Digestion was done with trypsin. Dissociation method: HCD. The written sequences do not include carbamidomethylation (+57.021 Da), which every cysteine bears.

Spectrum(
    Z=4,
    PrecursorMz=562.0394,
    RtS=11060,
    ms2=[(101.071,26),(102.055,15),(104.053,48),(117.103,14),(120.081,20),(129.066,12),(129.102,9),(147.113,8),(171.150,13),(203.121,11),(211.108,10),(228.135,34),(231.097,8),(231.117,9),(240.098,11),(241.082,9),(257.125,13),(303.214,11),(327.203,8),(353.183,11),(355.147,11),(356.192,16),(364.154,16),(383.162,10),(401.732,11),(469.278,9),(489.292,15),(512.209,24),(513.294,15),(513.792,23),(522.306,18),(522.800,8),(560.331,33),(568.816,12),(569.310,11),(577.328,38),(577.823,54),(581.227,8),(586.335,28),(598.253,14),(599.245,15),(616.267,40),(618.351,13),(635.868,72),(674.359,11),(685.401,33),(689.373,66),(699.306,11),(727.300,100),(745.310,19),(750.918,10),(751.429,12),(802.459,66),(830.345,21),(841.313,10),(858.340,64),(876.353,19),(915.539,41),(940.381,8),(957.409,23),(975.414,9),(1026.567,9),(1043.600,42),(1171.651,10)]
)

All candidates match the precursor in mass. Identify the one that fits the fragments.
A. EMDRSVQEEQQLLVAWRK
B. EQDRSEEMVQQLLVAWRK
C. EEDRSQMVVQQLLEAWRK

Selected: C, EEDRSQMVVQQLLEAWRK. Matches (b and y ions) = 6 for A, 7 for B and 18 for C.

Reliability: secure
Matched peaks: y1 = 147.113, y2 = 303.214, y3 = 489.292, y4 = 560.331, y5 = 689.373, y6 = 802.459, y6++ = 401.732, y7 = 915.539, y8 = 1043.600, y8++ = 522.306, y9 = 1171.651, y9++ = 586.335, y10++ = 635.868, y11++ = 685.401, y12++ = 750.918, b6 = 745.310, b7 = 876.353, b8 = 975.414, y1-H2O = 129.102, y8-NH3 = 1026.567, y8-H2O++ = 513.294, y8-NH3++ = 513.792, y9-H2O++ = 577.328, y9-NH3++ = 577.823, b2-H2O = 241.082, b4-H2O = 512.209, b5-H2O = 599.245, b6-H2O = 727.300, b6-H2O++ = 364.154, b7-H2O = 858.340, b8-H2O = 957.409, a1 = 102.055, a2 = 231.097, internal-MV-CO = 203.121, internal-VQ = 228.135, internal-MV = 231.117, internal-QQ = 257.125, internal-VVQ = 327.203, internal-VQQ = 356.192, internal-VQQL = 469.278, immonium Q = 101.071, immonium M = 104.053